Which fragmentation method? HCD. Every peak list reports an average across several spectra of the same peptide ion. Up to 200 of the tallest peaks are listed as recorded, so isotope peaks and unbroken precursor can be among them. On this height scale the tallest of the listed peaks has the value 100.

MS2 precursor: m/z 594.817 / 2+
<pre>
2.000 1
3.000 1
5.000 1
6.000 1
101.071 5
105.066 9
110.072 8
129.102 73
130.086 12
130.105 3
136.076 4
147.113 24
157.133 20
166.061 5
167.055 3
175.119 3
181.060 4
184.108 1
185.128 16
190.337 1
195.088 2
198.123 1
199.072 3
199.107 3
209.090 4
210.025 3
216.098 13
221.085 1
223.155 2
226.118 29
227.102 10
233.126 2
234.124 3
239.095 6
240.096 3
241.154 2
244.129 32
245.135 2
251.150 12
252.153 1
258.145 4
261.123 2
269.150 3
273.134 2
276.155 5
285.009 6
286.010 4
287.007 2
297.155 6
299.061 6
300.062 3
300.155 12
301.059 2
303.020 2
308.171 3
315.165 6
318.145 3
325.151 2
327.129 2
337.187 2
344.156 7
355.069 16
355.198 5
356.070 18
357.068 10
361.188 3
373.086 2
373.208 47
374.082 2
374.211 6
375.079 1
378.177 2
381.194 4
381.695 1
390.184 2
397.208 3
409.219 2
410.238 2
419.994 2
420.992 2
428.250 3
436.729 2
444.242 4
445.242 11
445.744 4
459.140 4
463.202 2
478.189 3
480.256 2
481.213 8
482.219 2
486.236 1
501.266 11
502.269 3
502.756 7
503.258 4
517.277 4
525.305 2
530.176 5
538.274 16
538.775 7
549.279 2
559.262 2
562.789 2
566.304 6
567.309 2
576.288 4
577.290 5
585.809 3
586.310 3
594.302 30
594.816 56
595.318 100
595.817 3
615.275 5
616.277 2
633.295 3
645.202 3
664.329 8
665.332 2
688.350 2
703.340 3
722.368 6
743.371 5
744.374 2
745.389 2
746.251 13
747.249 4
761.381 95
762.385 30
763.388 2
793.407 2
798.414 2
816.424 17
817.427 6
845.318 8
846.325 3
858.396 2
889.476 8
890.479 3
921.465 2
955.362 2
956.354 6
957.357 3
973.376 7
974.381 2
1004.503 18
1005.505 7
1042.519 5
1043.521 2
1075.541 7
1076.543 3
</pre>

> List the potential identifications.
LADKPYGAPEK
Probability: 99%

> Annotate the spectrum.
129.102 [y1-H2O], 130.086 [y1-NH3], 130.105 [y1-H2O iso1], 136.076 [imm. Y], 147.113 [y1], 157.133 [a2], 185.128 [b2], 199.107 [int. PE-CO], 209.090 [int. PE-H2O], 226.118 [int. GAP], 227.102 [int. PE], 233.126 [int. PY-CO], 244.129 [int. DK], 245.135 [int. DK iso1], 258.145 [y2-H2O], 261.123 [int. PY], 276.155 [y2], 300.155 [b3], 315.165 [int. ADK], 318.145 [int. PYG], 355.198 [y3-H2O], 373.208 [y3], 374.211 [y3 iso1], 381.194 [y7++], 381.695 [y7++ iso1], 410.238 [b4-H2O], 428.250 [b4], 436.729 [y8-NH3++], 444.242 [y4], 445.242 [y8++], 445.744 [y8++ iso1], 486.236 [int. PYGAP], 501.266 [y5], 502.269 [y5 iso1], 502.756 [y9++], 503.258 [y9++ iso1], 525.305 [b5], 538.274 [y10++], 538.775 [y10++ iso1], 585.809 [parent-H2O++], 586.310 [parent-H2O++ iso1], 594.816 [parent++], 615.275 [int. PYGAPE], 616.277 [int. PYGAPE iso1], 664.329 [y6], 665.332 [y6 iso1], 743.371 [y7-H2O], 744.374 [y7-H2O iso1], 745.389 [b7], 761.381 [y7], 762.385 [y7 iso1], 763.388 [y7 iso2], 798.414 [b8-H2O], 816.424 [b8], 817.427 [b8 iso1], 889.476 [y8], 890.479 [y8 iso1], 1004.503 [y9], 1005.505 [y9 iso1], 1042.519 [b10], 1043.521 [b10 iso1], 1075.541 [y10], 1076.543 [y10 iso1]